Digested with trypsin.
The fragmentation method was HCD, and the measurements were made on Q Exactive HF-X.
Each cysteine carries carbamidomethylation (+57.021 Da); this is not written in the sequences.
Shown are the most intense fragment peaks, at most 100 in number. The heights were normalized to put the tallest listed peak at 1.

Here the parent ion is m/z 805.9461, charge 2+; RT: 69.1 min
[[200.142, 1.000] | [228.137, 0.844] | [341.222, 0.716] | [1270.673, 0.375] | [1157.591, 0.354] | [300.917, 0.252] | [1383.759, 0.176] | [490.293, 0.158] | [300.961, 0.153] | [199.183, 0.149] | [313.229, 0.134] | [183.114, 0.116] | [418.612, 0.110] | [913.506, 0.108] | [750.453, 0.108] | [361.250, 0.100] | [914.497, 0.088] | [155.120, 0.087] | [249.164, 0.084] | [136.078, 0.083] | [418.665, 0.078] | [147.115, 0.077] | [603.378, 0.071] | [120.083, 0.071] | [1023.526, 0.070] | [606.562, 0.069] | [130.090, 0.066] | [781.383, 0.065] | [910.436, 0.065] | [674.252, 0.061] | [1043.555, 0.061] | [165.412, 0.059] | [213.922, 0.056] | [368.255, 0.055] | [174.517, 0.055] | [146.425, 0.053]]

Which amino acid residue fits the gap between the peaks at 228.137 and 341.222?
The spacing of 113.085 matches leucine or isoleucine (L/I), whose residue mass is 113.084.

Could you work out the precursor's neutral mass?
The neutral mass is 1609.878 Da, from (m/z − 1.00728) × 2.

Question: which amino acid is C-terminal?
Lysine (K)

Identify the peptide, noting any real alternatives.
NLLLDEYFIEITK
Est. probability: 99%
Runners-up: none

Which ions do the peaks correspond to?
147.115 y1 | 361.250 y3 | 490.293 y4 | 603.378 y5 | 750.453 y6 | 913.506 y7 | 1157.591 y9 | 1270.673 y10 | 1383.759 y11 | 228.137 b2 | 341.222 b3 | 130.090 y1-NH3 | 200.142 a2 | 313.229 a3 | 120.083 imm F | 136.078 imm Y